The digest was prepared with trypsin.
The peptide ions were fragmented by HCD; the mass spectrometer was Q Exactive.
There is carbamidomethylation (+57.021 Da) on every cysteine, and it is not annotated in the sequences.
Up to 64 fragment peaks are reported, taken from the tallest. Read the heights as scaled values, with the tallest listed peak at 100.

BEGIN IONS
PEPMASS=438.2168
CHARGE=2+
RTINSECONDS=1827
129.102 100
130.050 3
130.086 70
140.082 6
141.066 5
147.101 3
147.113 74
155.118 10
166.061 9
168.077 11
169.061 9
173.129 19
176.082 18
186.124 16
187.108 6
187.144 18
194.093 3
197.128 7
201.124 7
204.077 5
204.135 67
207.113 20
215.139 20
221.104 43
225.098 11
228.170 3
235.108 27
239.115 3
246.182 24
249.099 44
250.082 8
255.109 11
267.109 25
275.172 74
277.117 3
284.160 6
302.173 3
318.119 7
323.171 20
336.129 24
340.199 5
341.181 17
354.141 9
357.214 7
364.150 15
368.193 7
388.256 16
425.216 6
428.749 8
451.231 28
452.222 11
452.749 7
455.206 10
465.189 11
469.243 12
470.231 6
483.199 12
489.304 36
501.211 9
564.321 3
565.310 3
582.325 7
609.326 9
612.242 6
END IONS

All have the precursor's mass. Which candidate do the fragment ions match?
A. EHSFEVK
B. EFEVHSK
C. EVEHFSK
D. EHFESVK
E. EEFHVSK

EHSFEVK, labeled A.

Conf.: secure, 98%
Peak identities: [(147.113, "y1"), (246.182, "y2"), (609.326, "y5"), (267.109, "b2"), (354.141, "b3"), (501.211, "b4"), (129.102, "y1-H2O"), (130.086, "y1-NH3"), (228.170, "y2-H2O"), (357.214, "y3-H2O"), (249.099, "b2-H2O"), (336.129, "b3-H2O"), (483.199, "b4-H2O"), (612.242, "b5-H2O"), (239.115, "a2"), (364.150, "internal SFE")]